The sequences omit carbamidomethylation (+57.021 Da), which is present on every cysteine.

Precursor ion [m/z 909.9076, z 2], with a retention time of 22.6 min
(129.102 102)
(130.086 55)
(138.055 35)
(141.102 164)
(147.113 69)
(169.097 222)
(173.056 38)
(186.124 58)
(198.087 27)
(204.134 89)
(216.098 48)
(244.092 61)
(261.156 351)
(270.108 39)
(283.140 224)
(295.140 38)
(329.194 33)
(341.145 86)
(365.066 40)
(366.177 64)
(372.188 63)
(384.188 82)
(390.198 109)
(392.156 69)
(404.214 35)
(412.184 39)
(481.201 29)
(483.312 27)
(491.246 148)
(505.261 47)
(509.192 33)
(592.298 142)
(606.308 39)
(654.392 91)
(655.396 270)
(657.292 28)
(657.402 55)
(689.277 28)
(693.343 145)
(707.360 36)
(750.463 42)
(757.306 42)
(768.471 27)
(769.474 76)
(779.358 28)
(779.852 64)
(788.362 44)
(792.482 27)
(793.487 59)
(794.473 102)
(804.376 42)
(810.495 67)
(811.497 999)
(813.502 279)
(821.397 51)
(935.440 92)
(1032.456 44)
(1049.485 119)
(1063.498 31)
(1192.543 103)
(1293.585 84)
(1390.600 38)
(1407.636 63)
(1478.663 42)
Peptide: GDAPANTE[Methyl]NNQTTTEGGK [0.90]
Formula: C71H115N23O33 | Calculated monoisotopic mass: 1817.8028 Da | Intensity explained: 46% | Cleavages seen: 16 of 17 | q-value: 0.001 | Protein: Treponemal membrane protein, putative (TDE_2432, Q73JI6) | Taxon: Treponema denticola
Annotated peaks:
(129.102 102) (y1-H2O)
(130.086 55) (y1-NH3)
(138.055 35) (unknown)
(141.102 164) (unknown)
(147.113 69) (y1)
(169.097 222) (unknown)
(173.056 38) (b2)
(186.124 58) (y2-H2O)
(198.087 27) (unknown)
(204.134 89) (y2)
(216.098 48) (a3)
(244.092 61) (b3)
(261.156 351) (y3)
(270.108 39) (unknown)
(283.140 224) (internal PAN)
(295.140 38) (unknown)
(329.194 33) (unknown)
(341.145 86) (b4)
(365.066 40) (unknown)
(366.177 64) (unknown)
(372.188 63) (y4-H2O)
(384.188 82) (a5)
(390.198 109) (y4)
(392.156 69) (unknown)
(404.214 35) (unknown)
(412.184 39) (b5)
(481.201 29) (unknown)
(483.312 27) (unknown)
(491.246 148) (y5)
(505.261 47) (unknown)
(509.192 33) (unknown)
(592.298 142) (y6)
(606.308 39) (unknown)
(654.392 91) (unknown)
(655.396 270) (unknown)
(657.292 28) (unknown)
(657.402 55) (unknown)
(689.277 28) (unknown)
(693.343 145) (y7)
(707.360 36) (unknown)
(750.463 42) (unknown)
(757.306 42) (unknown)
(768.471 27) (unknown)
(769.474 76) (unknown)
(779.358 28) (y15-H2O(2+))
(779.852 64) (y15-NH3(2+))
(788.362 44) (y15(2+))
(792.482 27) (unknown)
(793.487 59) (unknown)
(794.473 102) (unknown)
(804.376 42) (y8-NH3)
(810.495 67) (unknown)
(811.497 999) (unknown)
(813.502 279) (unknown)
(821.397 51) (y8)
(935.440 92) (y9)
(1032.456 44) (y10-NH3)
(1049.485 119) (y10)
(1063.498 31) (unknown)
(1192.543 103) (y11)
(1293.585 84) (y12)
(1390.600 38) (y13-NH3)
(1407.636 63) (y13)
(1478.663 42) (y14)

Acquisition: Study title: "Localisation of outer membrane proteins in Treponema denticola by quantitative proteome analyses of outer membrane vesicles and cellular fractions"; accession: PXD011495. Species of origin: Treponema denticola ATCC 35405. Experimental condition: strain: ATCC 35405. Proteins were proteolysed with trypsin. Instrument and fragmentation method: Q Exactive, HCD.